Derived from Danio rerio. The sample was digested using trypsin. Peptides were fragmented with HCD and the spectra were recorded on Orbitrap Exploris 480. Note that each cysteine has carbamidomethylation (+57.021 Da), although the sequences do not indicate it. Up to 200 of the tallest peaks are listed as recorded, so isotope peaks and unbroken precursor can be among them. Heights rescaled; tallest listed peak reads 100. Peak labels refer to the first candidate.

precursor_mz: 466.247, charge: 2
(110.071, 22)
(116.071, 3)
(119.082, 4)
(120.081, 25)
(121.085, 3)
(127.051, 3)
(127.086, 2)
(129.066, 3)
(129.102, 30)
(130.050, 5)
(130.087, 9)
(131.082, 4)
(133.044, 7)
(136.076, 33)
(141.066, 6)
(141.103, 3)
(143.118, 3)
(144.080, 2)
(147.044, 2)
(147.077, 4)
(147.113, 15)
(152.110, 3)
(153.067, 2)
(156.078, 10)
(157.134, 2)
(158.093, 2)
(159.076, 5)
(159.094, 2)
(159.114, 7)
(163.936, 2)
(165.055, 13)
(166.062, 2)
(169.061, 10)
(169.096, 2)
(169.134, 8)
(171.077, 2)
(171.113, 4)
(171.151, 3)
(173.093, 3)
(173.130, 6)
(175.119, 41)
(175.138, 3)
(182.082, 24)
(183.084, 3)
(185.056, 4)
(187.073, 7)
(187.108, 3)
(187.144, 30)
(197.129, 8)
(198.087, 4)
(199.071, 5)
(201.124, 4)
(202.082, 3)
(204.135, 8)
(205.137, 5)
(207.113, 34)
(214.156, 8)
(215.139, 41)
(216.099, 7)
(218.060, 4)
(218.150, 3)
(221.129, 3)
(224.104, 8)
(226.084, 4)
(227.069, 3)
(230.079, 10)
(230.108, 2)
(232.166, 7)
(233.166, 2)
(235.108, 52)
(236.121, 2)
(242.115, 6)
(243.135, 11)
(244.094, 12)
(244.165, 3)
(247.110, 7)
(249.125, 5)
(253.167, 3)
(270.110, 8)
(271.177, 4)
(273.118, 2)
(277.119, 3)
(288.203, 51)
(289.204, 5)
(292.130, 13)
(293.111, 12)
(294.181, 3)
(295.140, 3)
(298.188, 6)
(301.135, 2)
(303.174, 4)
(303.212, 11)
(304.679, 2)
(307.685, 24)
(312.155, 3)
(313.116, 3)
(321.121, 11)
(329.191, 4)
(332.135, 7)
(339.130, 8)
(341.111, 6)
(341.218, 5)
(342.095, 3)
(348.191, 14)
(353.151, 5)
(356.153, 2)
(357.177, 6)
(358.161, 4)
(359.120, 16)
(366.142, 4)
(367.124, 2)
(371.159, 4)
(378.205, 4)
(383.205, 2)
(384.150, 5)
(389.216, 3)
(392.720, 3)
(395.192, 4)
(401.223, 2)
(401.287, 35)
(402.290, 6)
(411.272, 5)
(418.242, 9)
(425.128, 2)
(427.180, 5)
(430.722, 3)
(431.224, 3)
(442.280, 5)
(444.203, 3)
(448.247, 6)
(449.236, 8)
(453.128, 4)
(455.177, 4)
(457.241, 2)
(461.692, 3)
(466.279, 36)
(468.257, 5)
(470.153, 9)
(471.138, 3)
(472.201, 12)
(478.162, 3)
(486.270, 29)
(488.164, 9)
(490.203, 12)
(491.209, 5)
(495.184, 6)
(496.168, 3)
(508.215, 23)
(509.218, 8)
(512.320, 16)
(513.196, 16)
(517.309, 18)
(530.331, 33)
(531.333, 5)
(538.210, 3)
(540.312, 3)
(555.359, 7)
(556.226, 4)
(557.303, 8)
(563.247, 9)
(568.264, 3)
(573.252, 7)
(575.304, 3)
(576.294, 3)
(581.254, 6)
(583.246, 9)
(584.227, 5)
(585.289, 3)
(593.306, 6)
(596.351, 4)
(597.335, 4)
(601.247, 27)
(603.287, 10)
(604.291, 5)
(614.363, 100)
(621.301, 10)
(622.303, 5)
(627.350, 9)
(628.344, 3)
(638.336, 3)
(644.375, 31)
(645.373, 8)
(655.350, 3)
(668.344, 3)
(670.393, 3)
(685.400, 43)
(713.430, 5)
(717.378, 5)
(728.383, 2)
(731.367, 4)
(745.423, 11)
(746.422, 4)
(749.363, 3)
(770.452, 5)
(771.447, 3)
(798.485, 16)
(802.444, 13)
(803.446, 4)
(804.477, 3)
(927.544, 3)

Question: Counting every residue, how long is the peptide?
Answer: 8 amino acid residues.

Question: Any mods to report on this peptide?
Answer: No modifications to list.

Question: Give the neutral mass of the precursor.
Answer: By the relation M = (m/z − 1.00728) × 2, M is 930.479 Da.

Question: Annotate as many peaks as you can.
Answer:
  158.093 y1-NH3
  159.076 a2
  169.061 b2-H2O
  175.119 y1
  187.073 b2
  270.110 b3-H2O
  271.177 y2-NH3
  273.118 internal GTN
  288.203 y2
  289.204 y2 isotope
  357.177 internal NEI
  384.150 b4-H2O
  392.720 y7-H2O²⁺
  401.287 y3
  402.290 y3 isotope
  457.241 p-H2O²⁺
  512.320 y4-H2O
  513.196 b5-H2O
  530.331 y4
  531.333 y4 isotope
  627.350 y5-NH3
  644.375 y5
  645.373 y5 isotope
  745.423 y6
  746.422 y6 isotope
  802.444 y7
  803.446 y7 isotope

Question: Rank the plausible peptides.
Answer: EGTNEILR 99%

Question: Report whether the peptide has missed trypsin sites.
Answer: No site was missed.

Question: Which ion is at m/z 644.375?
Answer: m/z 644.375 is y5: the last 5 residues (NEILR), charge 1+.

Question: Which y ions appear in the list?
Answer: y1, y2, y3, y4, y5, y6 and y7.